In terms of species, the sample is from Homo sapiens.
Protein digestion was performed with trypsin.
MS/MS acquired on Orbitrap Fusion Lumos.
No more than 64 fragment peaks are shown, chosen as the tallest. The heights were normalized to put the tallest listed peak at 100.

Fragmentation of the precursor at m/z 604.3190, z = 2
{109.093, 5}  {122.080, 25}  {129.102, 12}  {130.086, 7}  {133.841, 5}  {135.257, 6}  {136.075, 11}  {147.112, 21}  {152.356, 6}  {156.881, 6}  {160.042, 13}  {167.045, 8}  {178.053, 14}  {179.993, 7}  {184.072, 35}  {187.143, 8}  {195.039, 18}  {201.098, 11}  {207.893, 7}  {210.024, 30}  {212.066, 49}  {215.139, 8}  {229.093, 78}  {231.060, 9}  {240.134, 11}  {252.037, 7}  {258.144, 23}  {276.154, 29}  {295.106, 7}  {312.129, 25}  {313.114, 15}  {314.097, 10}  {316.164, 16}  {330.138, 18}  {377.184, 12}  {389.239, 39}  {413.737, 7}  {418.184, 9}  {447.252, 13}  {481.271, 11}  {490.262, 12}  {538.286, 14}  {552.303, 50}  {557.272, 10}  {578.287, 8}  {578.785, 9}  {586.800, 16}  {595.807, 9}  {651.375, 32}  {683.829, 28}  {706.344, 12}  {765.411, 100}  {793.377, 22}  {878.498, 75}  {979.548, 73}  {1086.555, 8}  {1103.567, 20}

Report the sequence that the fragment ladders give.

The precursor ion (m/z 604.3190, charge 2+) has a neutral mass of 1206.623 Da.

y series read C-terminus first; origin at water plus a proton (19.018):
y1 147.112: +128.094 = K
y2 276.154: +129.042 = E
y3 389.239: +113.085 = L/I
y4 552.303: +163.064 = Y
y5 651.375: +99.072 = V
y6 765.411: +114.036 = N
y7 878.498: +113.087 = L/I
y8 979.548: +101.050 = T
Interval from the last y ion to the full peptide (MH+): 228.08 = a gap that may be M + P, or N + N (this step gives no order)

Stepping through the b ions from the N-terminus, beginning from a proton (1.007):
b2 229.093: +228.086 = a gap that may be M + P, or N + N (this step gives no order)
b3 330.138: +101.045 = T
b5 557.272: +227.134 = a gap that may be A + R, or L/I + N, or Q + V (this step gives no order)

So far the sequence reads [gap 228.086]TLNVYLEK, with masses in place of the unread parts. Read L as L or I.

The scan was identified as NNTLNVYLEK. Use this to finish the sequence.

- NN: calculated 228.086, observed 228.086
Peptide mass: 1206.624 Da (calculated).

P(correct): 99%
Fragment annotation:
  129.102 y1-H2O
  130.086 y1-NH3
  136.075 immonium Y
  147.112 y1
  187.143 internal TL-CO
  201.098 a2
  212.066 b2-NH3
  215.139 internal TL
  229.093 b2
  258.144 y2-H2O
  276.154 y2
  312.129 b3-H2O
  313.114 b3-NH3
  330.138 b3
  377.184 internal NVY
  389.239 y3
  481.271 y8-H2O++
  490.262 internal LNVY
  538.286 y9-H2O++
  552.303 y4
  557.272 b5
  595.807 p-NH3++
  651.375 y5
  765.411 y6
  878.498 y7
  979.548 y8